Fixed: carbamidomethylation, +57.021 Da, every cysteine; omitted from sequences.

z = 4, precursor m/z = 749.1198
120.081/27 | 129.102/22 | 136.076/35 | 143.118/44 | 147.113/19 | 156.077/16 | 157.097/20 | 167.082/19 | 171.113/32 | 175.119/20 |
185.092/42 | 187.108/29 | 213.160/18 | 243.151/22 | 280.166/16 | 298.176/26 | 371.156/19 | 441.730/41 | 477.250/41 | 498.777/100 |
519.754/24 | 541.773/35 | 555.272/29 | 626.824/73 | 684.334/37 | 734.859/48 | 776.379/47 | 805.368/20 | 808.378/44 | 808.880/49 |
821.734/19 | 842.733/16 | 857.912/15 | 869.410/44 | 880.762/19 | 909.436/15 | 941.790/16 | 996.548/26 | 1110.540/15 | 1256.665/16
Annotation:
m/z 175.119: y1+
m/z 243.151: y4++
m/z 441.730: y9++
m/z 477.250: y10++
m/z 541.773: y11++
m/z 626.824: y13++
m/z 684.334: y14++
m/z 734.859: y15++
m/z 808.378: y16++
m/z 857.912: y17++
m/z 842.733: y24+++
m/z 909.436: y26+++
m/z 941.790: y27+++
m/z 171.113: b2+
m/z 776.379: y16-CH4SO++
m/z 143.118: a2+
m/z 157.097: PS-CO internal
m/z 167.082: PS-H2O internal
m/z 185.092: PS internal
m/z 280.166: PSI-H2O internal
m/z 298.176: PSI internal
m/z 120.081: imm F
m/z 808.880: y16++ isotope
Best match: VAPSILFDHNNAVM[Oxidation]TDGLEAPGAGDRPGR, 90%
Modified residues: oxidation on M14
Formula: C127H201N39O43S
Monoisotopic mass: 2992.4461 Da
Precursor error: +1.3 ppm
Protein: Ribosomal protein S6 kinase alpha-4 (RPS6KA4, O75676)
Location: 362-390
Specificity: one end was not made by the enzyme
Residues whose order the peaks leave open: V1-A2, S4-I5, L6-A12, G17-L18, P21-D25, R26-G28

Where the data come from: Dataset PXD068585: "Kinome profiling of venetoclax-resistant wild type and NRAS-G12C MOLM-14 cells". The sample was sourced from Homo sapiens. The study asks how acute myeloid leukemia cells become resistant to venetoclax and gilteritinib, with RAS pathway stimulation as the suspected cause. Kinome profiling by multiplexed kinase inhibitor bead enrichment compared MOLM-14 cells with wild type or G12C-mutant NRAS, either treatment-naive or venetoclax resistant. Recorded for this sample: strain: MOLM-14; material: cells; genotype: NRAS G12C; extract: multiplexed kinase inhibitor bead enrichment. The digest was prepared with trypsin. The peptide ions were fragmented by HCD; the mass spectrometer was Q Exactive HF.